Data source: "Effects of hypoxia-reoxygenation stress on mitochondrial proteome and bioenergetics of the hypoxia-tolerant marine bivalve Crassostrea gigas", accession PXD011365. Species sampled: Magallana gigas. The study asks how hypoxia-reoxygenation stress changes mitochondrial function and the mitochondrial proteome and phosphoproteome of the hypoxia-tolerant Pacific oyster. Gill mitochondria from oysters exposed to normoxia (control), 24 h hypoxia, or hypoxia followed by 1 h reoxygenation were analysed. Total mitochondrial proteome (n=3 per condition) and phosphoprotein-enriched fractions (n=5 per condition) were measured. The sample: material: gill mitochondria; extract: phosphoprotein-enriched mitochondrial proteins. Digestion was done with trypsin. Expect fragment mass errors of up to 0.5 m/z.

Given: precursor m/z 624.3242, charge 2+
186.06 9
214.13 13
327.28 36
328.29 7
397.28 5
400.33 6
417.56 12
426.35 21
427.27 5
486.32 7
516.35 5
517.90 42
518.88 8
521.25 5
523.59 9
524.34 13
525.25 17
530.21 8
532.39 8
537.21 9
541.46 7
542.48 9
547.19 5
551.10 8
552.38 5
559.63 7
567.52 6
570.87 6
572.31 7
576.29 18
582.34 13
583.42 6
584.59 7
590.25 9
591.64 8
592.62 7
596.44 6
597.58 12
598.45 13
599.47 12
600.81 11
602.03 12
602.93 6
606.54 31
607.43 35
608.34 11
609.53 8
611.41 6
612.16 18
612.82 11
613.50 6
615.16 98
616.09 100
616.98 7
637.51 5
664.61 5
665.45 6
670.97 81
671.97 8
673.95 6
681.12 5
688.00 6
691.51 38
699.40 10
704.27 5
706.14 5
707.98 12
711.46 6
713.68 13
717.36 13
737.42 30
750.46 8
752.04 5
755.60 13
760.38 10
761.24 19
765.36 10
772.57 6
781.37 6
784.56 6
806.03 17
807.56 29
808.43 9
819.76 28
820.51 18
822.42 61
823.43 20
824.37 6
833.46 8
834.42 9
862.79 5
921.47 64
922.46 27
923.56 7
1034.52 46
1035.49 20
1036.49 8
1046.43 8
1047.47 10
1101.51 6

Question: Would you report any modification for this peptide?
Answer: No reportable modification.

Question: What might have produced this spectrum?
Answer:
1. NVIVGNNSMATK, almost certain

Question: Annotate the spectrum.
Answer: 186.06 a2, 214.13 b2, 327.28 b3, 426.35 b4, 427.27 b4 isotope, 517.90 y10++, 537.21 y5, 567.52 y11++, 615.16 precursor-H2O++, 711.46 b7, 765.36 y7, 781.37 b8-NH3, 822.42 y8, 823.43 y8 isotope, 921.47 y9, 922.46 y9 isotope, 1034.52 y10, 1035.49 y10 isotope, 1101.51 b11

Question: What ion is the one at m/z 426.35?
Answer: m/z 426.35 is assigned as b4, that is, the first 4 residues (NVIV), charge 1+.